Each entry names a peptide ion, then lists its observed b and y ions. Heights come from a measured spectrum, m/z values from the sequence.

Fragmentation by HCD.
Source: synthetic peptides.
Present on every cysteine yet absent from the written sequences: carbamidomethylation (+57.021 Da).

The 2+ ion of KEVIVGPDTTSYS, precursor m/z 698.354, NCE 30
106.050 9 y1
258.145 19 b2
269.113 73 y2
356.145 6 y3
357.213 39 b3
419.737 2 b8^2
457.193 4 y4
470.297 49 b4
520.785 2 b10^2
558.241 2 y5
569.366 100 b5
626.387 24 b6
770.320 9 y7
827.342 36 y8
838.467 18 b8
926.410 14 y9
939.515 14 b9
1039.494 2 y10
1040.562 22 b10
1127.594 56 b11
1290.658 2 b12

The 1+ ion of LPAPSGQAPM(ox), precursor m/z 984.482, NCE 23
263.106 7 y2
334.143 4 y3
462.202 1 y4
466.266 3 b5
519.223 2 y5
523.287 2 b6
651.346 21 b7
703.308 44 y7
722.383 100 b8
774.345 14 y8
819.436 4 b9
871.398 7 y9

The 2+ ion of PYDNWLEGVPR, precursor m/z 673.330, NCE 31
175.119 8 y1
261.123 28 b2
272.172 54 y2
371.240 5 y3
376.150 36 b3
428.262 56 y4
490.193 21 b4
557.304 60 y5
670.388 83 y6
676.273 14 b5
789.357 4 b6
856.468 38 y7
918.399 3 b7
970.510 42 y8
975.421 2 b8
1074.489 3 b9
1085.537 100 y9
1248.601 49 y10

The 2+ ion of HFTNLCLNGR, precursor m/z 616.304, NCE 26
175.119 2 y1
232.140 2 y2
285.135 84 b2
346.183 3 y3
386.182 6 b3
387.174 1 b6^2
459.267 4 y4
500.225 3 b4
547.774 6 y9^2
613.309 6 b5
619.298 14 y5
732.382 8 y6
773.340 2 b6
846.425 16 y7
886.424 2 b7
947.473 100 y8
1000.467 1 b8
1094.541 44 y9

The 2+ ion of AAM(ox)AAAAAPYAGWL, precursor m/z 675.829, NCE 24
132.102 23 y1
290.117 14 b3
318.181 19 y2
361.154 15 b4
375.203 9 y3
432.191 33 b5
446.240 11 y4
503.228 47 b6
574.265 86 b7
645.302 100 b8
706.356 94 y6
777.393 41 y7
848.430 8 y8
905.419 10 b10
919.467 22 y9
976.456 16 b11
1033.477 61 b12
1219.556 7 b13

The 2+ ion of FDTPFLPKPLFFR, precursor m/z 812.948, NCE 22
175.119 3 y1
263.103 6 b2
364.150 4 b3
608.271 5 b5
631.376 53 y10^2
679.393 8 y5
681.900 100 y11^2
721.356 13 b6
739.414 4 y12^2
904.540 63 y7
1017.624 7 y8
1261.746 9 y10

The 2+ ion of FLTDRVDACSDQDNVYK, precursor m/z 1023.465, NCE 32
147.113 36 y1
261.160 15 b2
310.176 100 y2
362.207 4 b3
409.245 14 y3
477.234 1 b4
523.287 34 y4
539.753 2 b9^2
583.269 2 b10^2
633.336 13 b5
638.314 8 y5
640.782 7 b11^2
704.812 6 b12^2
732.404 11 b6
762.325 19 b13^2
766.373 20 y6
785.352 18 y13^2
819.347 11 b14^2
847.431 55 b7
868.881 16 b15^2
881.400 4 y7
893.389 4 y15^2
918.468 26 b8
950.413 2 b16^2
968.432 5 y8
1078.499 28 b9
1128.463 4 y9
1165.531 12 b10
1199.500 13 y10
1280.558 51 b11
1314.527 5 y11
1408.616 9 b12
1413.595 2 y12
1523.643 32 b13
1637.686 25 b14
1736.754 19 b15
1899.818 5 b16

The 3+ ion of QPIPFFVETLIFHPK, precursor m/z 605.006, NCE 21
244.166 5 y2
321.192 2 y5^2
377.734 2 y6^2
381.224 2 y3
428.258 3 y7^2
492.779 2 y8^2
528.293 8 y4
542.313 3 y9^2
615.848 5 y10^2
641.377 13 y5
689.382 5 y11^2
730.392 2 b6
737.908 100 y12^2
754.461 5 y6
794.450 10 y13^2
855.509 5 y7
984.551 3 y8

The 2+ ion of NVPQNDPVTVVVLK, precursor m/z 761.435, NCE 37
147.113 43 y1
214.119 19 b2
260.197 57 y2
311.171 5 b3
359.265 39 y3
427.789 9 y8^2
458.334 42 y4
557.402 15 y5
654.880 24 y12^2
658.450 33 y6
757.518 7 y7
765.353 1 b7
854.571 100 y8
969.598 20 y9
1083.641 43 y10
1211.699 7 y11
1308.752 16 y12

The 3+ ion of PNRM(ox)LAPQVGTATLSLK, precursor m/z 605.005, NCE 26
147.113 1 y1
258.123 1 b4^2
314.665 10 b5^2
347.229 4 y3
350.184 42 b6^2
398.710 18 b7^2
460.313 1 y4
462.740 95 b8^2
512.274 48 b9^2
515.240 1 b4
540.785 16 b10^2
557.827 95 y11^2
561.361 7 y5
591.308 6 b11^2
593.346 6 y12^2
628.324 7 b5
632.398 8 y6
677.351 1 b13^2
699.361 78 b6
733.445 18 y7
777.409 1 b15^2
790.467 100 y8
801.456 4 y15^2
858.477 7 y16^2
889.535 48 y9
924.472 13 b8
1017.594 10 y10
1114.647 31 y11